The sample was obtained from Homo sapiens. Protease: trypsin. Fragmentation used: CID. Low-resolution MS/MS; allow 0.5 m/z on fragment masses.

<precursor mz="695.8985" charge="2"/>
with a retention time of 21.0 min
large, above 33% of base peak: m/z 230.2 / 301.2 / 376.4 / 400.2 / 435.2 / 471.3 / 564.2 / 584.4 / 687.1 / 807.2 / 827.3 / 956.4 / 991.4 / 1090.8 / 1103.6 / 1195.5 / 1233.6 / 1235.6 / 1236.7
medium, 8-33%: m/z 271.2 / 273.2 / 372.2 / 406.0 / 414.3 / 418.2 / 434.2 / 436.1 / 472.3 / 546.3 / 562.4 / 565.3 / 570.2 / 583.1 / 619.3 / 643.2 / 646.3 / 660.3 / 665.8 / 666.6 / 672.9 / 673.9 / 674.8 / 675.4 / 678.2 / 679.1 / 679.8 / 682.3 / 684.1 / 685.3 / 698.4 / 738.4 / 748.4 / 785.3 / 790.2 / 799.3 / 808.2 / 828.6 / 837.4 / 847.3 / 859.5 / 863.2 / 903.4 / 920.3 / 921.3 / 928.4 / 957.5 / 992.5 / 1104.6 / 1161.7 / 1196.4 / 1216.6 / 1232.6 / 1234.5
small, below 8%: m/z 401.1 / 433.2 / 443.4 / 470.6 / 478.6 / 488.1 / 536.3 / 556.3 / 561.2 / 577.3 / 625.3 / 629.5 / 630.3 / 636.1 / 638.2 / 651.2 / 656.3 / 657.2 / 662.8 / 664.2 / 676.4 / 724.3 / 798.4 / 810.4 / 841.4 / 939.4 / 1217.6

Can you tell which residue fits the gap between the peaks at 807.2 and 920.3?
The residue matching the gap of 113.1 is leucine or isoleucine (L/I), residue mass 113.1.

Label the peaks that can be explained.
435.2: y3 +FLR
564.2: y4 +E
807.2: y6 +NE
920.3: y7 +L
991.4: y8 +A
1090.8: y9 +V
301.2: b1 +[+229.1629]-A
400.2: b2 +V
471.3: b3 +A
584.4: b4 +L
698.4: b5 +N
827.3: b6 +E
956.4: b7 +E
1103.6: b8 +F
1216.6: b9 +L
271.2: y2-NH3
418.2: y3-NH3
903.4: y7-NH3
810.4: b6-NH3
939.4: b7-NH3
273.2: a1
372.2: a2
443.4: a3
556.3: a4
687.1: precursor-H2O^2
401.1: b2+i
436.1: y3+i
472.3: b3+i
565.3: y4+i
808.2: y6+i
921.3: y7+i
957.5: b7+i
992.5: y8+i
1104.6: b8+i
1217.6: b9+i

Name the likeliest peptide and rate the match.
[+229.1629]-AVALNEEFLR
Match probability: 99%

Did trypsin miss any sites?
Zero missed sites.